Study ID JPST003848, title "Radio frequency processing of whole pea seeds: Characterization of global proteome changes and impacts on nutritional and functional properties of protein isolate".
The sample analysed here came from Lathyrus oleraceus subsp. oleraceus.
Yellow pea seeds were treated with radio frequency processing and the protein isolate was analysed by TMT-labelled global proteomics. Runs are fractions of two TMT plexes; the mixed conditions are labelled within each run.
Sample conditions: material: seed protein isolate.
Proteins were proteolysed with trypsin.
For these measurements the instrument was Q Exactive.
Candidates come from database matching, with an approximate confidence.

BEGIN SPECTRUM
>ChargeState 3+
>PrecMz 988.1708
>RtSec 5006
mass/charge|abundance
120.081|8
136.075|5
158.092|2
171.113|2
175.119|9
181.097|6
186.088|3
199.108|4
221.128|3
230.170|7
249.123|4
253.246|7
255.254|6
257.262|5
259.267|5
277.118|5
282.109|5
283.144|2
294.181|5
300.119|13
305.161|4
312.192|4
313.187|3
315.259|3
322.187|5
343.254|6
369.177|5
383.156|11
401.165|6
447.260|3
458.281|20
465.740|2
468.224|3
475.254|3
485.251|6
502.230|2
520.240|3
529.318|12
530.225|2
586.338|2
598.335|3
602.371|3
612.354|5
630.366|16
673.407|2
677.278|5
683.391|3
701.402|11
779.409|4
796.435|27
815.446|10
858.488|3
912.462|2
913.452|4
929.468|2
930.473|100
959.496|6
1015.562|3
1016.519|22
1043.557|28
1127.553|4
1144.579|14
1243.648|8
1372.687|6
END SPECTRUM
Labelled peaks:
ion	m/z
Imm-F	120.081
Imm-Y	136.075
y1-17	158.092
int(PT-28)	171.113
y1	175.119
int(PT-18)	181.097
int(AN)	186.088
int(PT)	199.108
int(TF-28)	221.128
whole tag	230.170
int(TF)	249.123
int(FE)	277.118
int(PSD-18)	282.109
int(PTL-18)	294.181
int(PSD)	300.119
y2-17	305.161
int(PTL)	312.192
a1	315.259
y2	322.187
b1	343.254
int(PSDT)	401.165
b2	458.281
y3-17	468.224
int(YPTL)	475.254
y3	485.251
b3	529.318
y4	598.335
a4	602.371
b4-18	612.354
b4	630.366
a5	673.407
int(PSDTFE)	677.278
b5-18	683.391
b5	701.402
y6-17	779.409
y6	796.435
b6	815.446
b7-18	912.462
b7-17	913.452
b7	930.473
y7	959.496
a8	1015.562
y8	1016.519
b8	1043.557
y9-17	1127.553
y9	1144.579
y10	1243.648
y11	1372.687
Putative peptide: [TMT6plex]-LDATANDIPSDTFEVQGYPTLYFR, 0.90
Elemental formula: C132[13C]4H201N30[15N]O43
Theoretical neutral mass: 2961.4599 Da
Error: +10.3 ppm
Order taken from the database: P9-F13, P19-T20